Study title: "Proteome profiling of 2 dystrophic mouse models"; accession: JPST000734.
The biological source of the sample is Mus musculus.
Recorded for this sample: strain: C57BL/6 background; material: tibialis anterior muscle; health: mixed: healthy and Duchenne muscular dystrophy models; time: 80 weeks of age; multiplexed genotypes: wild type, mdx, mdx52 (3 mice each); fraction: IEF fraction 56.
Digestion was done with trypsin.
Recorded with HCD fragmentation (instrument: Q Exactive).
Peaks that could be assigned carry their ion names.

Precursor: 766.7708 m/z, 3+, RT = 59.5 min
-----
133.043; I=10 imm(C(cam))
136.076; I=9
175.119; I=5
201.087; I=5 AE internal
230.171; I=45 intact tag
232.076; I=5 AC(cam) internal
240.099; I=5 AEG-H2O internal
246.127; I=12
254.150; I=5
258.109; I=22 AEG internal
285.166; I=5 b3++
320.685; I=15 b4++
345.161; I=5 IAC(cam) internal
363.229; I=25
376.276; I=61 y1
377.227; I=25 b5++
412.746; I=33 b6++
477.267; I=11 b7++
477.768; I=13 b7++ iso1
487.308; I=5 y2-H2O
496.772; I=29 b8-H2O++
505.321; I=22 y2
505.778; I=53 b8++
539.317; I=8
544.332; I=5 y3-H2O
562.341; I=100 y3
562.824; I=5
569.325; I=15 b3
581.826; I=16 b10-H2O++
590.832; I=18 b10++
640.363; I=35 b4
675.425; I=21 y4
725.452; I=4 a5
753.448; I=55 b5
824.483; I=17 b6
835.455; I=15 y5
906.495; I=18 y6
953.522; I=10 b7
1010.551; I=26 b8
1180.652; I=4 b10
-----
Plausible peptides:
- (tmt)-VSH(ox)ALAEGLGVIAC(cam)IGEK(tmt), 70%
Neutral mass: 2297.291 Da